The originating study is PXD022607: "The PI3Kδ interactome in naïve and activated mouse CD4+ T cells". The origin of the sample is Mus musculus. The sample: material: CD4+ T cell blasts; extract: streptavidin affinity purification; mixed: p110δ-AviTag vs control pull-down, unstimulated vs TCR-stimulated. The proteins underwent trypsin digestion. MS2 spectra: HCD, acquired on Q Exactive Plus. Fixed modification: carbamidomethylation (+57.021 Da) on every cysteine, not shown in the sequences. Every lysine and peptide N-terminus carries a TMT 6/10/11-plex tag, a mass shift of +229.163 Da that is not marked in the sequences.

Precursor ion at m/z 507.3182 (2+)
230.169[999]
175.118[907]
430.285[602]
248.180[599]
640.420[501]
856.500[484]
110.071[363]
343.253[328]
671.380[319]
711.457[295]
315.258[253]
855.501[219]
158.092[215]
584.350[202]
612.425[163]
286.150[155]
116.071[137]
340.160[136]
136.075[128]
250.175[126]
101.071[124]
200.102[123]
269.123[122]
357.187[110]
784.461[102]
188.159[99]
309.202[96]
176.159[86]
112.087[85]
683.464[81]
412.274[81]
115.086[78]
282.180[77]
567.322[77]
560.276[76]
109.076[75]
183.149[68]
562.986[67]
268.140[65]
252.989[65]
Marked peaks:
| m/z | ion |
|---|---|
| 175.118 | y(1) +R |
| 584.350 | y(5) |
| 671.380 | y(6) +S |
| 343.253 | b(1) +L |
| 430.285 | b(2) +S |
| 640.420 | b(4) +PL |
| 711.457 | b(5) +A |
| 158.092 | y(1)-NH3 |
| 286.150 | y(2)-NH3 |
| 357.187 | y(3)-NH3 |
| 567.322 | y(5)-NH3 |
| 412.274 | b(2)-H2O |
| 315.258 | a(1) |
| 612.425 | a(4) |
| 683.464 | a(5) |
| 200.102 | int(AQ) |
| 282.180 | int(PLA) |
| 101.071 | Imm-Q |
| 112.087 | Imm-R-NH3 |
| 230.169 | intact tag |
Peptide call: LSPLAQR (0.99)
Molecular formula: C42[13C]4H81N12[15N]O12 | Monoisotopic mass: 1012.6232 Da | Mass error: -1.4 ppm | Backbone bonds with an ion: 5 of 6 | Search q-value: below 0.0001 | From protein: Malonate--CoA ligase ACSF3, mitochondrial (Acsf3, Q3URE1) | Location: 156-162